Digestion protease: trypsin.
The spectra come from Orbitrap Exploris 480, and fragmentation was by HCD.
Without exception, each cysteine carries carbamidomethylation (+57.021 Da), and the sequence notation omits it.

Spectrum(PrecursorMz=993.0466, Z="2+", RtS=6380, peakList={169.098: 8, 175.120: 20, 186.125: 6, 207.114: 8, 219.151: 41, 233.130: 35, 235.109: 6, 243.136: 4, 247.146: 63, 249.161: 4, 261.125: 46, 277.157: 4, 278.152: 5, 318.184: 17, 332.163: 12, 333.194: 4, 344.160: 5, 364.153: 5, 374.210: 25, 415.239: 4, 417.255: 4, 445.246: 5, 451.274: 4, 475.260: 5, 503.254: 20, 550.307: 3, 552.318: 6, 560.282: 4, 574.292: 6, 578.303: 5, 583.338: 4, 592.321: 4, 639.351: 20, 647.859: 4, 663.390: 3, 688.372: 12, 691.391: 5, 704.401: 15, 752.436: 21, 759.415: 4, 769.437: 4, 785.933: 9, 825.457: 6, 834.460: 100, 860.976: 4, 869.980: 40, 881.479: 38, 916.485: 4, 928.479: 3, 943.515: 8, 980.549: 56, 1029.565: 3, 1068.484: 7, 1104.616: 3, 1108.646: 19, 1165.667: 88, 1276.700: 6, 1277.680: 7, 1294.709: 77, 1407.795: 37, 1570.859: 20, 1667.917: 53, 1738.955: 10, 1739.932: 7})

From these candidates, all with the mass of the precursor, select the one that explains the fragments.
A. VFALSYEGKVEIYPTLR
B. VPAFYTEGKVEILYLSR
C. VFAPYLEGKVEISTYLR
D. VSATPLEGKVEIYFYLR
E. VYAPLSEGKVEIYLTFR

C, that is, VFAPYLEGKVEISTYLR. A count of matched b and y ions gives 8 for A, 8 for B, 27 for C, 3 for D and 2 for E.

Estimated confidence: 0.99
Explained peaks:
834.460 y14^2
1165.667 y10
1294.709 y11
247.146 b2
980.549 y8
1667.917 y14
261.125 internal-PY
219.151 a2
869.980 y15^2
881.479 y7
1407.795 y12
233.130 internal-PY-28
374.210 internal-PYL
752.436 y6
1570.859 y13
639.351 y5
503.254 internal-PYLE
175.120 y1
1108.646 y9
318.184 b3
704.401 y12^2
688.372 internal-PYLEGK
332.163 internal-APY
1738.955 y15
785.933 y13^2
943.515 y16^2
169.098 internal-AP
1277.680 y11-17
1276.700 y11-18
186.125 internal-GK
825.457 y14-18^2
552.318 y4
445.246 internal-APYL
578.303 b5
691.391 b6
860.976 y15-18^2
451.274 y3
647.859 y11^2
243.136 internal-LE
249.161 internal-YL-28
415.239 b4
583.338 y10^2
277.157 internal-YL
550.307 a5
1104.616 b10
663.390 a6